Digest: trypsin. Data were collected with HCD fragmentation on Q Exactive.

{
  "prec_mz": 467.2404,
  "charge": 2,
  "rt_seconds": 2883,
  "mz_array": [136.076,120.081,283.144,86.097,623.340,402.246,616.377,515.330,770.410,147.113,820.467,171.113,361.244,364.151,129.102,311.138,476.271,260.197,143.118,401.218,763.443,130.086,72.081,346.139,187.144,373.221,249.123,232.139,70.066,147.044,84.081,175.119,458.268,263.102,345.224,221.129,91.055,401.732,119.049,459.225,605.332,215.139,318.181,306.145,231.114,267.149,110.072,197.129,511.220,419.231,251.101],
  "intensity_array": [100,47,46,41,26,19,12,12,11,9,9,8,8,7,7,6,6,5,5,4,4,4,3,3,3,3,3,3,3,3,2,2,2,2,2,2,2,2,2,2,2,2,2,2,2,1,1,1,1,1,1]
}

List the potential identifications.
YFFDTLK
ID confidence: very strong, 99%
Lower-ranked matches: none close

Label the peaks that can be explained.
{"immonium Y": 136.08, "immonium F": 120.08, "a2": 283.14, "immonium L/I": 86.10, "y5": 623.34, "y6": 770.41, "y1": 147.11, "y3": 361.24, "internal-FDT": 364.15, "y1-H2O": 129.10, "b2": 311.14, "y4": 476.27, "y2": 260.20, "y1-NH3": 130.09, "internal-FDT-H2O": 346.14, "internal-TL-CO": 187.14, "immonium K-NH3": 84.08, "internal-FD": 263.10, "y5-H2O": 605.33, "internal-TL": 215.14, "internal-TL-H2O": 197.13, "internal-FFDT": 511.22}

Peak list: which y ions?
y1, y2, y3, y4, y5 and y6.